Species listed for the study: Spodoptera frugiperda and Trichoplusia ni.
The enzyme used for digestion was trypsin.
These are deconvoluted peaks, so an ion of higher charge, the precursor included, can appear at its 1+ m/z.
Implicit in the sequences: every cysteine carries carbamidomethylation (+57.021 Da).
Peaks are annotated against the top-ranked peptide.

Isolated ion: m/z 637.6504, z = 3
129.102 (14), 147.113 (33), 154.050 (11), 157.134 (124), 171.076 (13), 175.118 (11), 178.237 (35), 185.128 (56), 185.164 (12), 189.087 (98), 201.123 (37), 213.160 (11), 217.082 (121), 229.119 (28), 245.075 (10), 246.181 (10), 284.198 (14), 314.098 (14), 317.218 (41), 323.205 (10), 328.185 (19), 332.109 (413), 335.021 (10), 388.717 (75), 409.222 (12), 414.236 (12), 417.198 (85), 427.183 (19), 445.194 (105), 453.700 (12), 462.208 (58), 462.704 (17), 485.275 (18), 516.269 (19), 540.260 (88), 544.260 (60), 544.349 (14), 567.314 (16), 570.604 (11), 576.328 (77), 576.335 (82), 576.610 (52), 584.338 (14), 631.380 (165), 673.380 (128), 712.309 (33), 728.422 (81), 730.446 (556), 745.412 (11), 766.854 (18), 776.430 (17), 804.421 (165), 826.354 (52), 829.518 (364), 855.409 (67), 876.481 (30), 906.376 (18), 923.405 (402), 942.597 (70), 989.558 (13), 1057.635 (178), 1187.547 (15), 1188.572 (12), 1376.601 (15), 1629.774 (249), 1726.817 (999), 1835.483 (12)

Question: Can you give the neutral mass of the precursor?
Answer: Neutral mass = 3 × (m/z − 1.00728) = 1909.929 Da.

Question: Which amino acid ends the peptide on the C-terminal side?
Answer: Arginine, written R.

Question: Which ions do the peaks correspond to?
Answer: y1 +R 175.118, y3 +FS 409.222, y4 +M 540.260, y6 +GD 712.309, y7 +N 826.354, y8 +P 923.405, y8^2 462.208, y12 1376.601, y13^2 +R 766.854, y14 +P 1629.774, y15 +P 1726.817, b2 +AL 185.128, y8-17 906.376, y8-17^2 453.700, y15-17^2 855.409, a2 157.134, int PPRPQ 576.328, int PPRPQP 673.380

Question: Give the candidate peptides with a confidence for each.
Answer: ALPPRPQPMPNGDMFSR
Confidence in the match: confident

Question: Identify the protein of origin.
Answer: RNA-binding protein 4.1-like isoform X1 (LOC113504925, A0A7E5WR67, Trichoplusia ni), residues 236 to 252.

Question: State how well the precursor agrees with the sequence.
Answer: The calculated m/z comes out at 637.6503, for an error of +0.1 ppm.

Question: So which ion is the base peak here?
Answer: That peak, m/z 1726.817, is y15: the last 15 residues (PPRPQPMPNGDMFSR), charge 1+.

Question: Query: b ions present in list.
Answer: b2.